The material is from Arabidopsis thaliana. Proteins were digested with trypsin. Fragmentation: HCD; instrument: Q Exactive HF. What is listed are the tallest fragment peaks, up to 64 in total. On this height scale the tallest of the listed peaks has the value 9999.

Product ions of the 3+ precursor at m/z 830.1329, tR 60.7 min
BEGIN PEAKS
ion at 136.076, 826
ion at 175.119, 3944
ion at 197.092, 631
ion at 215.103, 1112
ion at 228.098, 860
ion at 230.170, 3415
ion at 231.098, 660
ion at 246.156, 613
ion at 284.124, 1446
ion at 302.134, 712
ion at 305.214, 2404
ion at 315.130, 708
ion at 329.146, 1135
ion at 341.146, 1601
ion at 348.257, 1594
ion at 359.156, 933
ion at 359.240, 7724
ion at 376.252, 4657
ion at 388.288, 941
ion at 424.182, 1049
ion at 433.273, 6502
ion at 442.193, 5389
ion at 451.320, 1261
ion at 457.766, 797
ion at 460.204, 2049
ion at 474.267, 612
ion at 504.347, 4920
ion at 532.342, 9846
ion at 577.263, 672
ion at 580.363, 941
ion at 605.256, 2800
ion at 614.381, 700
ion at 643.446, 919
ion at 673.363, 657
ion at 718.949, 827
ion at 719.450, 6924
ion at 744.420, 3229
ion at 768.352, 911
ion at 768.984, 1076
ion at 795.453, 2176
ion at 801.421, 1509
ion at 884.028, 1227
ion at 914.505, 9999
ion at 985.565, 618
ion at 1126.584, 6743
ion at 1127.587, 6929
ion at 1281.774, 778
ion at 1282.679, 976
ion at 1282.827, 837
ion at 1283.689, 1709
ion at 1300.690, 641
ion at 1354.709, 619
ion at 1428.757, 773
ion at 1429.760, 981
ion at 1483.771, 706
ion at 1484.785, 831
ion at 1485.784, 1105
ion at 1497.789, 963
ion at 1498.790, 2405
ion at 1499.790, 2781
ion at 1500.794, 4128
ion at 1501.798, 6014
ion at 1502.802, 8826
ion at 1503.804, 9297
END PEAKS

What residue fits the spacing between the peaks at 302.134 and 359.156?
The gap is 57.022, which matches glycine (G), residue mass 57.021.

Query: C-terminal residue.
K, lysine.

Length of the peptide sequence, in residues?
A total of 18 residues.

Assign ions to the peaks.
136.076 [immonium Y]; 197.092 [b2-18]; 215.103 [b2]; 284.124 [b3-18]; 302.134 [b3]; 305.214 [whole tag]; 341.146 [b4-18]; 359.156 [b4]; 442.193 [b5-18]; 451.320 [y1]; 460.204 [b5]; 580.363 [y2]; 605.256 [b6-18]; 614.381 [y6^2+]; 719.450 [y8^2+]; 768.984 [y9^2+]; 795.453 [y5]; 884.028 [y11^2+]

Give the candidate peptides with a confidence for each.
(ac)-ATSGTYVTEVPLK(tmtpro)GSAEK(tmtpro)
Certainty: 99%
Likely also present: (tmtpro)-AGVPDLGAAQDLAR [z=2] - 175.119 [y1]; 246.156 [y2]; 359.240 [y3]; 433.273 [b2]; 474.267 [y4]; 532.342 [b3]; 673.363 [y6]; 744.420 [b5]; 801.421 [y8]; 914.505 [y9]; 985.565 [b8]; 1126.584 [y11]; 1282.679 [y13]